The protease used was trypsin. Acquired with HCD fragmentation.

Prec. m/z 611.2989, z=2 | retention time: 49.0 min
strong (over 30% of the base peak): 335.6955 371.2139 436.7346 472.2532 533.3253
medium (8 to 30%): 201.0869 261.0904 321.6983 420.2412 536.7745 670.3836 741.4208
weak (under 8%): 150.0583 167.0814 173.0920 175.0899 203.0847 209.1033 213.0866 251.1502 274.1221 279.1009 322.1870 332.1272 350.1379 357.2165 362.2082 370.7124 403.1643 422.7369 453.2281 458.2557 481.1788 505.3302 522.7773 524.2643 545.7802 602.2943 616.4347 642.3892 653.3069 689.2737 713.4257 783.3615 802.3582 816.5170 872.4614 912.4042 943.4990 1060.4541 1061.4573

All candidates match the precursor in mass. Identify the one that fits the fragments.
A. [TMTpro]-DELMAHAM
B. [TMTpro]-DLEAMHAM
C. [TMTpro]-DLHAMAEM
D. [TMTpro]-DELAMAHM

Candidate C.

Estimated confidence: 0.99
Peak assignments: 371.2139 is b4++, 472.2532 is b6++, 436.7346 is b5++, 533.3253 is b2, 536.7745 is b7++, 420.2412 is b1, 670.3836 is b3, 741.4208 is b4, 261.0904 is y2-H2O, 201.0869 is internal AE, 203.0847 is internal AM, 642.3892 is a3, 872.4614 is b5, 332.1272 is y3-H2O, 175.0899 is internal AM-CO, 150.0583 is y1, 322.1870 is internal LHA, 602.2943 is precursor-H2O++, 943.4990 is b6, 251.1502 is internal LH, 274.1221 is internal AMA, 505.3302 is a2, 173.0920 is internal AE-CO, 279.1009 is y2, 403.1643 is internal AMAE, 802.3582 is y7, 350.1379 is y3, 713.4257 is a4, 689.2737 is y6, 209.1033 is internal HA, 481.1788 is y4, 453.2281 is internal LHAM, 362.2082 is b4-H2O++